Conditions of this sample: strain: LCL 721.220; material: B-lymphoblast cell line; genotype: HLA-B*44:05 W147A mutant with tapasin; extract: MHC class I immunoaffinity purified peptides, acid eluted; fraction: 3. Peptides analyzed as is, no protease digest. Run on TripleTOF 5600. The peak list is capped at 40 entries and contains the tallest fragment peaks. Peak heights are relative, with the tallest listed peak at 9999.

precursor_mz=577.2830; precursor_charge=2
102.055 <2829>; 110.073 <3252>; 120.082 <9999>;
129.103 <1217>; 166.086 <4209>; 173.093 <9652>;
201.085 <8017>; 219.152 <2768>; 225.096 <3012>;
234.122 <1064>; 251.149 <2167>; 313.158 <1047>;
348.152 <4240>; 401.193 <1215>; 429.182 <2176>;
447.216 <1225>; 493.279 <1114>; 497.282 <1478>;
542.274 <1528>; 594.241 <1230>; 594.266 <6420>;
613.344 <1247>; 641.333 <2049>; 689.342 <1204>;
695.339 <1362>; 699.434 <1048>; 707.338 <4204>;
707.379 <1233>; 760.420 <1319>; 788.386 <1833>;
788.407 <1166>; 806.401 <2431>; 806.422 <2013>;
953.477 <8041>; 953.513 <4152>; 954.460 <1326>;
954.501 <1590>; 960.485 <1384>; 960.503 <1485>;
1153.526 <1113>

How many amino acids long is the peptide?
10 residues.

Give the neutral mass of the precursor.
It is 1152.551 Da, since (m/z − 1.00728) × 2 gives that value.

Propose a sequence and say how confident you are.
AEFVIHSGFF (0.99)

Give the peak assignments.
imm. F = 120.082; a(2) = 173.093; y(8) = 953.477; b(2) = 201.085; y(5) = 594.266; b(3) = 348.152; y(1) = 166.086; y(6) = 707.338; imm. H = 110.073; int HS = 225.096; imm. E = 102.055; int HSGF = 429.182; int IH = 251.149; y(7) = 806.422; b(5)-H2O = 542.274; int FVIH = 497.282; b(4) = 447.216; y(6)-H2O = 689.342; y(7)-H2O = 788.407; y(2) = 313.158

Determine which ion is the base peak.
That's imm. F at m/z 120.082, in other words the immonium ion of phenylalanine.

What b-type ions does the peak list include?
b2, b3 and b4.